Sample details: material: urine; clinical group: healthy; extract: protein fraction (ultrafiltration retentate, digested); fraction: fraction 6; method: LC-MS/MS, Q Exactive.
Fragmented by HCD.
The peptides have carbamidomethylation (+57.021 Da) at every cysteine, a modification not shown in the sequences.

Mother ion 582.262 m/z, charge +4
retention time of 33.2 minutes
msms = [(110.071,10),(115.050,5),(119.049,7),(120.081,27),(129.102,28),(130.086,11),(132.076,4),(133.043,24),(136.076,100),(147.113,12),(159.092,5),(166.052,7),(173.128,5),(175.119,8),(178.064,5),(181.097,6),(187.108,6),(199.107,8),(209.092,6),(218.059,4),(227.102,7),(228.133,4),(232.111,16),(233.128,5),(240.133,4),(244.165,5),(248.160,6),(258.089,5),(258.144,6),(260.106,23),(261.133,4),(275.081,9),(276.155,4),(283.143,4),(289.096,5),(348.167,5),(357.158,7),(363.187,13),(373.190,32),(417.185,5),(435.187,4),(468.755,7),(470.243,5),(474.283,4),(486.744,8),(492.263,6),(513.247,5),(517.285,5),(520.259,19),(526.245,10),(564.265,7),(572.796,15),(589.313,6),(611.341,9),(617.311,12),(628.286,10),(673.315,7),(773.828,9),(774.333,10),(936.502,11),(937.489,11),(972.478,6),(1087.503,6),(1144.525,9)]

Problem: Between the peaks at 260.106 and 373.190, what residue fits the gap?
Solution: For a gap of 113.084, the match is leucine or isoleucine (L/I), with residue mass 113.084.

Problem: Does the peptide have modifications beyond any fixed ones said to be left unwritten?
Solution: Yes: deamidation on N12.

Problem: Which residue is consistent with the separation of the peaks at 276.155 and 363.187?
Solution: A residue mass of 87.032, that of serine (S), matches the observed gap of 87.032.

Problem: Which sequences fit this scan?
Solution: CVLFPYGGCQGN[+0.9840]GNKFYSEK
Probability: 99%

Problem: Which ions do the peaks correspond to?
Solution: 115.050 (GG internal); 120.081 (immonium F); 129.102 (y1-H2O); 130.086 (y1-NH3); 133.043 (a1); 136.076 (immonium Y); 147.113 (y1); 218.059 (GC internal); 232.111 (a2); 258.144 (y2-H2O); 260.106 (b2); 275.081 (GGC internal); 276.155 (y2); 289.096 (CQ internal); 363.187 (y3); 373.190 (b3); 486.744 (y8 2+); 492.263 (a4); 520.259 (b4); 526.245 (y4); 589.313 (a5); 617.311 (b5); 628.286 (y11-NH3 2+); 673.315 (y5); 773.828 (y14 2+); 774.333 (y14 2+ 13C); 972.478 (y8); 1087.503 (y9); 1144.525 (y10)